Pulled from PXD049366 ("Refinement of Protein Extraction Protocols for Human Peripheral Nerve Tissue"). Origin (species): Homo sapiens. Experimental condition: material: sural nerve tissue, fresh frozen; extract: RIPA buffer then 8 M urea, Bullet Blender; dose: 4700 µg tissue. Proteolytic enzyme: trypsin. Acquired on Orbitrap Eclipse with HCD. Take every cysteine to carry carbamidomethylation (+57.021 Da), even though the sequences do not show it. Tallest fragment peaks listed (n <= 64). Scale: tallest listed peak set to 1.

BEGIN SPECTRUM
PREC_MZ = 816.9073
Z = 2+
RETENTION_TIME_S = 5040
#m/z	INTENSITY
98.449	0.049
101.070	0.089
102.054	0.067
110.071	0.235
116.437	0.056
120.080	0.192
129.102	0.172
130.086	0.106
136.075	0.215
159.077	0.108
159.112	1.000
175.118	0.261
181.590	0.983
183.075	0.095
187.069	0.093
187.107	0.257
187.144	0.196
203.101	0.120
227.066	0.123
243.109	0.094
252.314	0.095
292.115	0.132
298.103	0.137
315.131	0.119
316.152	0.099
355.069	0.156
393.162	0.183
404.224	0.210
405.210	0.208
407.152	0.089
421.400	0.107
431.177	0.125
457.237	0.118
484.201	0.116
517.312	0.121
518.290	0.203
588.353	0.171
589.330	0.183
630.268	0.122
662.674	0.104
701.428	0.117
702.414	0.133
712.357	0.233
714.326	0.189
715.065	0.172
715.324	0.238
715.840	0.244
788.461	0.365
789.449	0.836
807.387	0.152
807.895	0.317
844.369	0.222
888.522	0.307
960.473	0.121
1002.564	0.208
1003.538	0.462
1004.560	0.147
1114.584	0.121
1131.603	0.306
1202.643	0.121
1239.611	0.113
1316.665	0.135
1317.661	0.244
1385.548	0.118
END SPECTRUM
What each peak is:
immonium Q 101.070
immonium E 102.054
internal DA-CO 159.077
a2 159.112
y1 175.118
internal DA 187.069
b2 187.107
internal DAQ 315.131
b3 316.152
y3 405.210
b4 431.177
b5-H2O 484.201
y4 518.290
y5 589.330
b6 630.268
y6 702.414
y7 789.449
prec-H2O++ 807.895
b8 844.369
y8 888.522
y9 1003.538
y10-NH3 1114.584
y10 1131.603
y11 1202.643
y12 1317.661
Call: SVEDAQDVSLALTQ(deam)R
Probability: 90%
Modified residues: deamidation on Q14 | Theoretical neutral mass: 1631.8002 Da | Error: -0.1 ppm | Backbone bonds with an ion: 12 of 14 | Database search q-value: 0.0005 | Protein match: Collagen alpha-3(VI) chain (COL6A3, P12111) | Residues: 1755-1769 | Species: Homo sapiens | Measured neutral mass: 1631.800 Da | Residues the ladder does not order: S1-V2, T13-Q14